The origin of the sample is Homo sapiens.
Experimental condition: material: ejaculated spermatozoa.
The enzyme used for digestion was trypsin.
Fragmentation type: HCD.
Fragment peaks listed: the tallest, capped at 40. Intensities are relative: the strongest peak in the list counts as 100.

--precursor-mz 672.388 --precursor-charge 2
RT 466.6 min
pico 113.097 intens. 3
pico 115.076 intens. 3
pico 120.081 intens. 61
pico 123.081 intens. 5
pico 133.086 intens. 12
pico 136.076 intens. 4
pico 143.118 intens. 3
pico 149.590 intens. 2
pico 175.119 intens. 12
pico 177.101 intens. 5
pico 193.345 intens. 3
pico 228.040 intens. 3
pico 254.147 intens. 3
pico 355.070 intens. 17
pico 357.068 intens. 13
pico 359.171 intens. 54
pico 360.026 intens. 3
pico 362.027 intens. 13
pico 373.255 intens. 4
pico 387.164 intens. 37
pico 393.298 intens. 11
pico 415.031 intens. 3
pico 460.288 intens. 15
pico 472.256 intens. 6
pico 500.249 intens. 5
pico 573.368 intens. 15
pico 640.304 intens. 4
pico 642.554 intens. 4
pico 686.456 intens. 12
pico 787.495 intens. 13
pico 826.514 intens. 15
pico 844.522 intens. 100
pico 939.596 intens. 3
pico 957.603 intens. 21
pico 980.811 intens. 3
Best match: [-17.0265]-QAGFIGTLLSVVR
Confidence in the match: 99%
Species: Homo sapiens
Interpreted peaks: y1 at 175.12 | y3 at 373.26 | y4 at 460.29 | y5 at 573.37 | y6 at 686.46 | y7 at 787.50 | y8 at 844.52 | y9 at 957.60 | b4 at 387.16 | b5 at 500.25 | y8-H2O at 826.51 | y9-H2O at 939.60 | b7-H2O at 640.30 | a4 at 359.17 | a5 at 472.26 | imm F at 120.08